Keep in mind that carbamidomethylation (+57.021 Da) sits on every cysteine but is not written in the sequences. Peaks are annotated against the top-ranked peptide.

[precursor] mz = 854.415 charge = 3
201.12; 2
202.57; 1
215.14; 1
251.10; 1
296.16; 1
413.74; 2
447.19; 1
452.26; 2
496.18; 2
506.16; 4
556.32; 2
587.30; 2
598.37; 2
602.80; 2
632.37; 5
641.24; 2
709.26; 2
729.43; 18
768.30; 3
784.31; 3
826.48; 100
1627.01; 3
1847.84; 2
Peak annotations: {"b2": 201.12, "b7^2": 413.74, "b7": 826.48}
Best hit: TVRLLGWWPGM[+15.9949]QDHVRDYCR
Certainty: 60%
Precursor neutral mass: 2560.223 Da

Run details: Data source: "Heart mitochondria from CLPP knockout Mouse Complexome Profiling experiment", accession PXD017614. The sample was taken from Mus musculus. Conditions of this sample: material: heart mitochondria; extract: digitonin, BN-PAGE gel slices. enzyme=trypsin. MS/MS acquired on Q Exactive. Multiply charged fragments may be listed at their singly charged m/z, since the data were charge-deconvoluted.